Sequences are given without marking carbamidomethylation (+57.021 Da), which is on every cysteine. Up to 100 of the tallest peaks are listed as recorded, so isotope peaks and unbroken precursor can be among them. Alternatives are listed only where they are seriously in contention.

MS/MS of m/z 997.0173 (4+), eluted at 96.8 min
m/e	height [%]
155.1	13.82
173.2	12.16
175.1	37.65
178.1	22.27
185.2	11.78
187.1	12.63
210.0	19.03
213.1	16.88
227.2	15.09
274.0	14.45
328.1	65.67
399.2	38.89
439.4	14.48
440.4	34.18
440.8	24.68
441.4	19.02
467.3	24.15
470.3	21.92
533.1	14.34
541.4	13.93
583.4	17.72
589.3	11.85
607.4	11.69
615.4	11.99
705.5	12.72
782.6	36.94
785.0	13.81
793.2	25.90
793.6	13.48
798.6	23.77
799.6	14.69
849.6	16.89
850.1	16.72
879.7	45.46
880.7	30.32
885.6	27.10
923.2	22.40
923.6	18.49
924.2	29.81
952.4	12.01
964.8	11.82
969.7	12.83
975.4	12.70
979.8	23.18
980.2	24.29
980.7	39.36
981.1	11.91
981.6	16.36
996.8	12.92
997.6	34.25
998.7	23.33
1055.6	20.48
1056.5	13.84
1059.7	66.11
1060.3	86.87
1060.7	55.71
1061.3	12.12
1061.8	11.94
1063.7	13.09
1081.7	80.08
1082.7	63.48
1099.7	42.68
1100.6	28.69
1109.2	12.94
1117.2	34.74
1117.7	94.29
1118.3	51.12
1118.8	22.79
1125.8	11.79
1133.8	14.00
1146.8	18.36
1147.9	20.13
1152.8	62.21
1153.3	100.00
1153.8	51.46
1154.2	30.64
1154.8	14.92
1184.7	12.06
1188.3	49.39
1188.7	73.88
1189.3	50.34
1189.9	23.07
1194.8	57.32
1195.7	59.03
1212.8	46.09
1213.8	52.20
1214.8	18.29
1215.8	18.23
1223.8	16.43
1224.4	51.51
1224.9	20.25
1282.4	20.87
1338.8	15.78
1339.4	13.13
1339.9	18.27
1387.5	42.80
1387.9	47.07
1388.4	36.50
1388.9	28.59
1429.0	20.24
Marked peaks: y1 175.1, y7++ 440.4, b4 467.3, y6 782.6, b7 798.6, b7 isotope 799.6, y7 879.7, y7 isotope 880.7, b8 885.6, y16++ 923.2, y17++ or b27+++ 979.8, y18++ 1059.7, y29+++ 1063.7, b10 1099.7, b10 isotope 1100.6, y19++ 1117.2, y10 1146.8, y20++ 1152.8, y21++ 1188.3, b11-H2O 1194.8, b11 1212.8, y22++ 1223.8, y24++ 1338.8, y25++ 1387.5, y13 1429.0
Call: LTDHPYASLTLPDDAAADCLFLRPGQPGLPPFLLHR (secure, 99%)
Mods: only the fixed ones; Cleavages seen: 17 of 35; Termini: one end was not made by the enzyme; Order not fixed by the main ion series: L1-H4, P5-A7, L9-T10, C19-L20, F21-R23, P24-Q26, P27-L29, P31-H35

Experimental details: Protease for the digest: trypsin. Spectra were acquired by HCD fragmentation. Fragment m/z values are accurate only to about 0.5.